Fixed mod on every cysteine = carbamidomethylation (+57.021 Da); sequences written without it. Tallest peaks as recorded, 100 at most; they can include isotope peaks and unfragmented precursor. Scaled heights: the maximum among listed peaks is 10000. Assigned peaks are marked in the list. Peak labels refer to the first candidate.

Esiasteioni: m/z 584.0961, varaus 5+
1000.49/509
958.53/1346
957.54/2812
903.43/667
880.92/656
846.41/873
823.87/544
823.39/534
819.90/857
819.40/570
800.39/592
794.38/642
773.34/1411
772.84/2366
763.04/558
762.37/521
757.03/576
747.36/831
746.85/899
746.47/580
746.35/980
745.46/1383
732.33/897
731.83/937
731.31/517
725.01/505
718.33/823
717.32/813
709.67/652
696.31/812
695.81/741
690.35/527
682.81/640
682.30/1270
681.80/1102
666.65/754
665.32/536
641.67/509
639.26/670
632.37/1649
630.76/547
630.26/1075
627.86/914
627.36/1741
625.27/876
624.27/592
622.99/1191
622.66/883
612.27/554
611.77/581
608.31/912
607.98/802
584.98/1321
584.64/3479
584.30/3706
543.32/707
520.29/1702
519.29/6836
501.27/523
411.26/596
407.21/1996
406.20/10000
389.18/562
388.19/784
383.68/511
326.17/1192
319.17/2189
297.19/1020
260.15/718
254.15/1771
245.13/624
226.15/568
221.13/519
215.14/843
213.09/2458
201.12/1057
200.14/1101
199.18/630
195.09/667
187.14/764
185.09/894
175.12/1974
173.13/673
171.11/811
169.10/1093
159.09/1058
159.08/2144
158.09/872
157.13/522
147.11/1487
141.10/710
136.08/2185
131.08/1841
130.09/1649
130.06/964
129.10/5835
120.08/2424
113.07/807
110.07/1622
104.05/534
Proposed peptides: none found
Precursor neutral mass: 2915.444 Da

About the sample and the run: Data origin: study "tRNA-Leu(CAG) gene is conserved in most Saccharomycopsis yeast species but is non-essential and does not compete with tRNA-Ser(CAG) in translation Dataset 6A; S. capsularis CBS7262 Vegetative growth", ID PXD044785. The sample analysed here came from Saccharomycopsis capsularis. The protein sample was treated with trypsin for digestion. Fragmentation: HCD; instrument: Q Exactive.